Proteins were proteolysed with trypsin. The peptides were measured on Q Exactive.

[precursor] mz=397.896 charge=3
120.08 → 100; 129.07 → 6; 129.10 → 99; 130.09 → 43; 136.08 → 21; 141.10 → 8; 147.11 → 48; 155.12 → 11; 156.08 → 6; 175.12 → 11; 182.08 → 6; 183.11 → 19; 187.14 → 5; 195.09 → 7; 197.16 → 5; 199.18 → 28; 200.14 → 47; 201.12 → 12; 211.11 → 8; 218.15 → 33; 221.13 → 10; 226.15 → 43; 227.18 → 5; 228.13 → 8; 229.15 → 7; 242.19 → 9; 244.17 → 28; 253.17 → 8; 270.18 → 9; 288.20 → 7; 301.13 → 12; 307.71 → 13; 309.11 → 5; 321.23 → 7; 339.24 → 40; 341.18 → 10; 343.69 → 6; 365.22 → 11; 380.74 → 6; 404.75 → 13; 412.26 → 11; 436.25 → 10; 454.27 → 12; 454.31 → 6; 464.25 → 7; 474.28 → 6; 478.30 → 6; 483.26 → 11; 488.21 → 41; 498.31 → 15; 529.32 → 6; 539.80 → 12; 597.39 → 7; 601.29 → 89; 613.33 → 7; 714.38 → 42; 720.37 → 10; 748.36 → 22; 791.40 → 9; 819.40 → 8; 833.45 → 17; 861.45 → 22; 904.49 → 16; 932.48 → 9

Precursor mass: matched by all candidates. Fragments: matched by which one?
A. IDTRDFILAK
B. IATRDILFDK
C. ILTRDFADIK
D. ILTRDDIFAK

(D)
Matched b and y ions per candidate: 6 for A, 2 for B, 5 for C and 9 for D.

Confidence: 0.99
Ion assignments: 120.08 is imm F, 129.10 is y1-H2O, 130.09 is y1-NH3, 147.11 is y1, 183.11 is y3²⁺, 199.18 is a2, 200.14 is y2-H2O, 201.12 is y2-NH3, 218.15 is y2, 227.18 is b2, 365.22 is y3, 478.30 is y4, 483.26 is y8²⁺, 488.21 is internal TRDD, 539.80 is y9²⁺, 714.38 is b6